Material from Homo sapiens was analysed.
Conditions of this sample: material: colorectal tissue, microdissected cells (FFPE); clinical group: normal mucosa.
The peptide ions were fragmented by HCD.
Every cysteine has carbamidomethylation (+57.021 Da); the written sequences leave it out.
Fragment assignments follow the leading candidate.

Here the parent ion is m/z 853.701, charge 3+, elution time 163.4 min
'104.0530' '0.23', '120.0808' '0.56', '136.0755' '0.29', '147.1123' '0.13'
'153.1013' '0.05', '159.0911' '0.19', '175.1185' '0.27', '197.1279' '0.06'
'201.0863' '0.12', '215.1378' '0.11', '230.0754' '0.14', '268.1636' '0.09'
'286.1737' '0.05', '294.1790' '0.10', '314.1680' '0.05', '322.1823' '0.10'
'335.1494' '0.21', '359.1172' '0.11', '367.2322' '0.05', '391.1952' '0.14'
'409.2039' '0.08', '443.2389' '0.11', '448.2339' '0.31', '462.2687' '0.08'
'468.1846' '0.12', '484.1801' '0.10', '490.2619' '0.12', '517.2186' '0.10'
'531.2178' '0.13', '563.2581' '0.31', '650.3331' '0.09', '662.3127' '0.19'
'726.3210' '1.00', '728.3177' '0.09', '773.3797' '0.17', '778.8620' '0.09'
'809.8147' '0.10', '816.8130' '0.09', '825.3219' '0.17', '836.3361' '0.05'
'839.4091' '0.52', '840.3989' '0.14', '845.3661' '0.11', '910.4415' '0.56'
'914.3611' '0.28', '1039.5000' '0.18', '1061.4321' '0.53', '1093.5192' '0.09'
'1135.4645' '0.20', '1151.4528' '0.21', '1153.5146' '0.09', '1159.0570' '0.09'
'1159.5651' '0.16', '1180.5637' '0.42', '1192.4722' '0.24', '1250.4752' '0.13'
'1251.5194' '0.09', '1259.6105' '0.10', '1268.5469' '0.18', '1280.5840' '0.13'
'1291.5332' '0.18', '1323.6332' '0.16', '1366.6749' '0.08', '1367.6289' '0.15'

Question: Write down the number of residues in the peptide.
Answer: It has 21 residues.

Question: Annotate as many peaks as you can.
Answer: 104.0530 -> imm M, 120.0808 -> imm F, 136.0755 -> imm Y, 175.1185 -> y1, 197.1279 -> b2-H2O, 201.0863 -> int. EA, 215.1378 -> b2, 230.0754 -> int. DN, 314.1680 -> int. EAI, 335.1494 -> y2, 359.1172 -> int. DNE, 448.2339 -> y3, 531.2178 -> b9(2+), 563.2581 -> y4, 726.3210 -> y5, 816.8130 -> b14-NH3(2+), 825.3219 -> b14(2+), 839.4091 -> y6, 910.4415 -> y7, 914.3611 -> b8, 1039.5000 -> y8, 1061.4321 -> b9, 1153.5146 -> y9, 1192.4722 -> b10, 1251.5194 -> y10-NH3, 1268.5469 -> y10, 1291.5332 -> b11, 1367.6289 -> y11

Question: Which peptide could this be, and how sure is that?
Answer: {"TLEHSDCAFMVDNEAIYDICR": "99%"}

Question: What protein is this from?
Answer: Tubulin alpha-1A chain (TUBA1A, Q71U36), residues 194 to 214 (other genes whose proteins hold it: 7).

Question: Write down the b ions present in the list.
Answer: b2, b8, b9, b10, b11 and b14.

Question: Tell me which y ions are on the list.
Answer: y1, y2, y3, y4, y5, y6, y7, y8, y9, y10 and y11.